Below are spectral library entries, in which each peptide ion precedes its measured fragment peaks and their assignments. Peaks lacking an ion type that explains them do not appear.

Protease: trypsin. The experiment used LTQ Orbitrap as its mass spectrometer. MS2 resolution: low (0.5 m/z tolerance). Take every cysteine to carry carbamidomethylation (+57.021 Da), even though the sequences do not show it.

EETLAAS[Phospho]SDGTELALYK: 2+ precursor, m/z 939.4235
(310.2,217) = y2|(423.2,271) = y3|(494.5,518) = y4|(526.3,485) = b5-18|(544.2,353) = b5|(607.4,333) = y5|(751.1,223) = y14-18^2|(771.3,212) = b8-98
(1009.4,316) = y9|(1010.3,216) = y9 isotope|(1096.5,451) = y10|(1124.5,272) = b11-18|(1236.7,1000) = y12-98|(1237.8,399) = y12-98 isotope|(1263.7,448) = y11|(1264.8,266) = y11 isotope
(1286.8,362) = b13-98|(1307.8,259) = y13-98|(1334.8,663) = y12|(1335.7,445) = y12 isotope|(1405.8,849) = y13|(1470.6,352) = b15-98
Confidence: good, 95%

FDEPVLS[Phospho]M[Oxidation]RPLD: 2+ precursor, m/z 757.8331
(392.2,246) = b3|(500.3,161) = y4|(513.4,1000) = y9-98^2|(562.2,611) = y9^2|(570.3,147) = b5-18|(588.4,797) = b5|(627.0,241) = y10^2|(642.4,673) = b11-98^2
(647.4,263) = y5|(748.8,373) = p-18^2|(814.4,931) = y6|(829.4,877) = y7-98|(927.4,685) = y7|(1025.7,838) = y9-98|(1123.5,809) = y9
Confidence: firm, 99%

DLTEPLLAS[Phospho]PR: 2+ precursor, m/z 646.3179
(229.2,52) = b2|(272.3,74) = y2|(312.2,98) = b3-18 or y5^2|(341.4,28) = y3-98|(417.2,37) = y7^2|(431.2,52) = a4|(439.2,252) = y3|(441.2,237) = b4-18
(459.2,107) = b4|(510.2,92) = y4|(525.4,60) = y5-98|(532.3,192) = y9^2|(637.3,679) = p-18^2|(735.4,59) = y7-98|(782.3,75) = b7|(833.4,1000) = y7
(834.4,46) = y7 isotope|(853.5,166) = b8|(854.4,54) = b8 isotope|(944.4,64) = y8-18|(962.4,91) = y8|(963.3,35) = y8 isotope
Confidence: firm, 99%